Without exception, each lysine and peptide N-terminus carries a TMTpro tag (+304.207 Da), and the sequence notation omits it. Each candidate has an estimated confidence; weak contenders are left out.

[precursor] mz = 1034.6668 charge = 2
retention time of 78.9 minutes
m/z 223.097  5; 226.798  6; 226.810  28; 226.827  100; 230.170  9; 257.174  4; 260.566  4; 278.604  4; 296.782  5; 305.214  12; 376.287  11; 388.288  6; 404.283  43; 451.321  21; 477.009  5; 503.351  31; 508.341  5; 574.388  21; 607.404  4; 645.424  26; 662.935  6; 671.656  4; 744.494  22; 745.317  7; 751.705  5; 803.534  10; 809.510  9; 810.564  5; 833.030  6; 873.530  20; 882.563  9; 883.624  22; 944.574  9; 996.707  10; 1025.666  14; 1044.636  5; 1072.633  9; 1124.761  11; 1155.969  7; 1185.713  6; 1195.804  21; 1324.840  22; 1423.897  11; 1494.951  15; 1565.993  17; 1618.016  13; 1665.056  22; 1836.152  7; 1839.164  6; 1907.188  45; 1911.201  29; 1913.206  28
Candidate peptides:
- VVAAVEAQLKK (near certain, 99%)
Formula: C76[13C]21H169N17[15N]6O24 | Monoisotopic mass: 2067.3237 Da | Explained intensity: 55% | Backbone bonds with an ion: 10 of 10 | Neutral mass: 2067.319 Da
Peak annotations: 451.321 y(1), 883.624 y(2), 996.707 y(3), 1124.761 y(4), 1195.804 y(5), 1324.840 y(6), 1423.897 y(7), 1494.951 y(8), 1565.993 y(9), 1665.056 y(10), 833.030 y(10)++, 404.283 b(1), 503.351 b(2), 574.388 b(3), 645.424 b(4), 744.494 b(5), 873.530 b(6), 944.574 b(7), 1072.633 b(8), 1185.713 b(9), 1618.016 b(10), 809.510 b(10)++, 376.287 a(1), 1044.636 a(8), 1025.666 p-H2O++, 305.214 intact tag

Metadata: The protease here was trypsin. Mass spectrometer: Orbitrap Fusion Lumos.